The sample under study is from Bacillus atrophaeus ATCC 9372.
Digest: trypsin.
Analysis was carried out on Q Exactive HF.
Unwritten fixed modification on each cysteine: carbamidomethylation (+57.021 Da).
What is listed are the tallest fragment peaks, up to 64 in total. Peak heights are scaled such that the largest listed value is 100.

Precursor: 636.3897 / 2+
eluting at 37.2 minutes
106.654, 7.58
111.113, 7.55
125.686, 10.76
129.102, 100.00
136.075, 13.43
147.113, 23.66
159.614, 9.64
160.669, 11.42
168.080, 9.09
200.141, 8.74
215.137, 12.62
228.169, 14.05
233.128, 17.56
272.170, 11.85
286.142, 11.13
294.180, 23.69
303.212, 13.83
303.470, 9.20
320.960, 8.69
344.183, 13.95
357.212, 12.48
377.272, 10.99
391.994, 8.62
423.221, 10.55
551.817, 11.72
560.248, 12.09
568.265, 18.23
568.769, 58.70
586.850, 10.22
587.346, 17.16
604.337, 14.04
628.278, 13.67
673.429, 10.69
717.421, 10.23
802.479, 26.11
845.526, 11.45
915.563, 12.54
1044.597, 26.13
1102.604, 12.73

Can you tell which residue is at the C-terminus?
Lysine, K.

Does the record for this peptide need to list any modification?
Negative.

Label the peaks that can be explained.
y1 +K (147.113); y2 +R (303.212); y6 (673.429); y7 +E (802.479); y8 +I (915.563); y9 +E (1044.597); y10^2 +K (586.850); b2 +VK (228.169); b3 +E (357.212); y1-H2O (129.102)

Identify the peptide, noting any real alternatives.
VKEIEISGIRK
Estimated confidence: 99%
Alternative assignments: none